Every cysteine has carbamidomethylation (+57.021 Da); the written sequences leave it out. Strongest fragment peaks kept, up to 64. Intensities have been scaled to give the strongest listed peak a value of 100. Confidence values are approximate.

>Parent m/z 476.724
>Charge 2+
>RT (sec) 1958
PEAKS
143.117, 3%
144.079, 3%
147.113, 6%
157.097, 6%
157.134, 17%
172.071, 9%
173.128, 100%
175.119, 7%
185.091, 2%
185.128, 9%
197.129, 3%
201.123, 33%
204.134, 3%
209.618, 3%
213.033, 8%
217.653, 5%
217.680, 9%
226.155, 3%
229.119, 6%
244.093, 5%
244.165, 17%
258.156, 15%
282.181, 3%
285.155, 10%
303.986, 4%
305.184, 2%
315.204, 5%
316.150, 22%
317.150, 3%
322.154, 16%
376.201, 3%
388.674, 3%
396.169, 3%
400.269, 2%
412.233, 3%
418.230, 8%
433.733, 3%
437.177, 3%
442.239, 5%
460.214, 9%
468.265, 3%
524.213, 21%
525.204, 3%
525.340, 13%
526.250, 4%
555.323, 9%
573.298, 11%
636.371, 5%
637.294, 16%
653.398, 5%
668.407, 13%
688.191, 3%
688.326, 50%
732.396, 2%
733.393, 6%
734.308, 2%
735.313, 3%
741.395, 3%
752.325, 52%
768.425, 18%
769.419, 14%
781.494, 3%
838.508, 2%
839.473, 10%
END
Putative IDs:
  SLDLSDM[Oxidation]R (confidence 99%)
Chemical formula: C37H65N11O16S
Monoisotopic mass: 951.4331 Da
Explained intensity: 56%
Order taken from the database: S1-L2
Fragment ions: 173.128 a2; 175.119 y1; 201.123 b2; 229.119 LD internal; 258.156 y2-CH4SO; 316.150 b3; 322.154 y2; 437.177 y3; 460.214 y4-CH4SO; 524.213 y4; 573.298 y5-CH4SO; 637.294 y5; 688.326 y6-CH4SO; 734.308 y6-H2O; 752.325 y6
Likely also present: LADQPLAPK, 2+, precursor 476.78. Ions: 147.113 y1; 185.128 b2; 244.165 y2; 315.204 y3; 525.340 y5; 653.398 y6; 768.425 y7

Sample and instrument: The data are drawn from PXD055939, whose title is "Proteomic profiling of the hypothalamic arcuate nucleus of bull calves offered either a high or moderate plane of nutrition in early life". The sample is from Bos taurus. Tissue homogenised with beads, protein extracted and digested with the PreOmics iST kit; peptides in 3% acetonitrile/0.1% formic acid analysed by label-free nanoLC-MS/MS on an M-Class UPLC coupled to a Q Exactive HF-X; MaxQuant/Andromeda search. The sample: material: hypothalamic arcuate nucleus. Protease for the digest: trypsin. The spectra were recorded with HCD fragmentation.